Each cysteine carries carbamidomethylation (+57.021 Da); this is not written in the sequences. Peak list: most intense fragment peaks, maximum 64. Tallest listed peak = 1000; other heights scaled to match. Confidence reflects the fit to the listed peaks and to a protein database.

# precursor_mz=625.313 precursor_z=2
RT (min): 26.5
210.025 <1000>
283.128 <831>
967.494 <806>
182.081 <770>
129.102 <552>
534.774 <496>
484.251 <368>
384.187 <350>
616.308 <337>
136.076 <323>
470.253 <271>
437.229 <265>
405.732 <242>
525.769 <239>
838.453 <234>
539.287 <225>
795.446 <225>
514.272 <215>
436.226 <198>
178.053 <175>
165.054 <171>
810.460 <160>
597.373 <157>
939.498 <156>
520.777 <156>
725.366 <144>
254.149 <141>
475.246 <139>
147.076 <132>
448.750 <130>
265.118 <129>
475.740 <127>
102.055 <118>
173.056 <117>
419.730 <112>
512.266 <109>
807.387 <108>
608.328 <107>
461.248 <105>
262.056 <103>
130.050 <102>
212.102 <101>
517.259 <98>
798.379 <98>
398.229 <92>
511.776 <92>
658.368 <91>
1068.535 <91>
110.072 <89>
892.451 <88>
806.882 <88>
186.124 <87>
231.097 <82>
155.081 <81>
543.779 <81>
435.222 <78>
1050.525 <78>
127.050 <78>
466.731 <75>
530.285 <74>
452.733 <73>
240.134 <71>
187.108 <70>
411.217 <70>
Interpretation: GN(deam)GKRPNLETY
Confidence: confident, 98%
Calculated mass: 1248.6099 Da
Matched intensity: 53%
Cleavages seen: 7 of 10
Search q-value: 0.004
Source protein: Ganglioside-induced differentiation-associated protein 1 (GDAP1, Q8TB36)
Location: 269-279
Observed mass: 1248.611 Da
Residues whose order the peaks leave open: G1-N2, G3-K4, P6-N7
Explained peaks: {"imm. E": 102.055, "imm. Y": 136.076, "b(2)": 173.056, "y(1)": 182.081, "internal GK": 186.124, "internal PN": 212.102, "internal ET": 231.097, "y(2)-H2O": 265.118, "y(2)": 283.128, "b(8)-NH3²⁺": 411.217, "b(8)²⁺": 419.730, "b(9)-H2O²⁺": 475.246, "b(9)-NH3²⁺": 475.740, "b(9)²⁺": 484.251, "b(5)": 514.272, "b(10)-H2O²⁺": 525.769, "y(9)-H2O²⁺": 530.285, "b(10)²⁺": 534.774, "y(9)²⁺": 539.287, "precursor-H2O²⁺": 616.308, "b(7)": 725.366, "a(8)": 810.460, "b(8)": 838.453, "y(7)": 892.451, "a(9)": 939.498, "b(9)": 967.494, "b(10)-H2O": 1050.525, "b(10)": 1068.535}

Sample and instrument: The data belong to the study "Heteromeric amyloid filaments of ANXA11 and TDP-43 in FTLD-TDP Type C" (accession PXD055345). The material is from Homo sapiens. The enzyme used for digestion was chymotrypsin. The peptide ions were fragmented by HCD; the mass spectrometer was Q Exactive Plus.